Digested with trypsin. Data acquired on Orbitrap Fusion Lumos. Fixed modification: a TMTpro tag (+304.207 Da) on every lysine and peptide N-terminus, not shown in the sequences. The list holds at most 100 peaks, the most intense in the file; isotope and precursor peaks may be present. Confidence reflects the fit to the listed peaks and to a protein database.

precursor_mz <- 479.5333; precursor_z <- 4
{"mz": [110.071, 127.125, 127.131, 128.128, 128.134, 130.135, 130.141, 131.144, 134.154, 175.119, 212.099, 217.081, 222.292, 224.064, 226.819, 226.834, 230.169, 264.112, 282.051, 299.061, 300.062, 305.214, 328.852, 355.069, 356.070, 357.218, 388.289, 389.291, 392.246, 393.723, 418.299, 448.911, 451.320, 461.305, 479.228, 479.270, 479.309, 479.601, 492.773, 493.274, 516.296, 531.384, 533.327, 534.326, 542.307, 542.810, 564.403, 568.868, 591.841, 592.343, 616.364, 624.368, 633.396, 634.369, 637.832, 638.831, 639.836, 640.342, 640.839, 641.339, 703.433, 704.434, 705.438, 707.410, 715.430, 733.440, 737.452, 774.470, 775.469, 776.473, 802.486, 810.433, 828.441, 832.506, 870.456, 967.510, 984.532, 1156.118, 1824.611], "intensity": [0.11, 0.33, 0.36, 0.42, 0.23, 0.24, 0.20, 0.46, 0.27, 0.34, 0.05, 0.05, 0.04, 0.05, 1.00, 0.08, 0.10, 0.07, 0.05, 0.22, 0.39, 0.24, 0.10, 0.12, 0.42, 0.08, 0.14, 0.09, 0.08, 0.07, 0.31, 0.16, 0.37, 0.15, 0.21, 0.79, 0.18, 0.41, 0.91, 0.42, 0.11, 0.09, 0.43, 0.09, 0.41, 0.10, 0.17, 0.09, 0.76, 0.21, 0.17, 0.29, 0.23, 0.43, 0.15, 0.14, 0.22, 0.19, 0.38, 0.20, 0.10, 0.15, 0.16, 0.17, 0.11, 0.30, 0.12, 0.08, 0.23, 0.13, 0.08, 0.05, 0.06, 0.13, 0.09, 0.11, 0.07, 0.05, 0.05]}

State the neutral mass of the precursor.
Evaluating 4 × (m/z − 1.00728) gives 1914.104 Da.

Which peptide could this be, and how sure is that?
LDTVVVPTNRPMIR (confidence 0.99)

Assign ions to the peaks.
* 127.13 = tag reporter
* 127.13 = tag reporter
* 128.13 = tag reporter
* 128.13 = tag reporter
* 130.14 = tag reporter
* 130.14 = tag reporter
* 131.14 = tag reporter
* 134.15 = tag reporter
* 175.12 = y1
* 217.08 = int DT
* 305.21 = whole tag
* 328.85 = y8^3
* 393.72 = y6^2
* 418.30 = b1
* 492.77 = y8^2
* 493.27 = y8^2+i
* 516.30 = y4
* 533.33 = b2
* 534.33 = b2+i
* 542.31 = y9^2
* 542.81 = y9^2+i
* 591.84 = y10^2
* 592.34 = y10^2+i
* 616.36 = b3-H2O
* 634.37 = b3
* 715.43 = b4-H2O
* 733.44 = b4
* 832.51 = b5
* 870.46 = y7-NH3
* 967.51 = y8-NH3
* 984.53 = y8

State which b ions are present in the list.
b1, b2, b3, b4 and b5.

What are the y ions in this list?
y1, y4, y6, y8, y9 and y10.